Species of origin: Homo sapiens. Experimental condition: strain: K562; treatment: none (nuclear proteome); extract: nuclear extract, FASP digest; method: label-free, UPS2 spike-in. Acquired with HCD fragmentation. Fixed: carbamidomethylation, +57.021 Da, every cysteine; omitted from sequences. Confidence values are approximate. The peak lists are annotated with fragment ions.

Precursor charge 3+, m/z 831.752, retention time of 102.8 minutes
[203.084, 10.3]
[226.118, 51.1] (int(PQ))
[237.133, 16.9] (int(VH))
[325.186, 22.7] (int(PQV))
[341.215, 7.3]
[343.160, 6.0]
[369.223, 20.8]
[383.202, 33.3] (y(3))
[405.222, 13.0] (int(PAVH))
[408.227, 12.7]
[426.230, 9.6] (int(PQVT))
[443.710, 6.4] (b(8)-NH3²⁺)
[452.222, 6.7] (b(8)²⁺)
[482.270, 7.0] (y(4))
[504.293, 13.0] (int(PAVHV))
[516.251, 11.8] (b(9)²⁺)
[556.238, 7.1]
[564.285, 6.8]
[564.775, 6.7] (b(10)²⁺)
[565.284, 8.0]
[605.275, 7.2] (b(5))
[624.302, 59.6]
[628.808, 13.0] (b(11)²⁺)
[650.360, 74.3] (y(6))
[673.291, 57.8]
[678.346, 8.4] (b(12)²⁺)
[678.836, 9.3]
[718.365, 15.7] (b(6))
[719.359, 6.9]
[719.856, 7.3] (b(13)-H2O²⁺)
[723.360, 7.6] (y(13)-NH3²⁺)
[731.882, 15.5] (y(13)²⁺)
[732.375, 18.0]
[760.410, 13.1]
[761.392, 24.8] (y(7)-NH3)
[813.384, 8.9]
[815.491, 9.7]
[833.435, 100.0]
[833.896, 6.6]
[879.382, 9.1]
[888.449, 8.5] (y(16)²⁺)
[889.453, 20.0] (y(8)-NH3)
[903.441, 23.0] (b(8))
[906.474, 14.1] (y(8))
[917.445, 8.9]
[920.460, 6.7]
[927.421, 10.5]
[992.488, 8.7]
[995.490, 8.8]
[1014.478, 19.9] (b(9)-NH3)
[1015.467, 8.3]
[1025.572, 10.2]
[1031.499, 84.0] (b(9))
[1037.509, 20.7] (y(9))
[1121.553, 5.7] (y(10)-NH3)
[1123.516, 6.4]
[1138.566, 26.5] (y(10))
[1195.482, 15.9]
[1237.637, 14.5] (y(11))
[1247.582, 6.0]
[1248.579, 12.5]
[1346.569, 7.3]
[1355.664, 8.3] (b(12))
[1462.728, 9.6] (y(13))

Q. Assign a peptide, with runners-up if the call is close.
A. NPQQHLNAQPQVTMQQPAVHVQ - high, 99%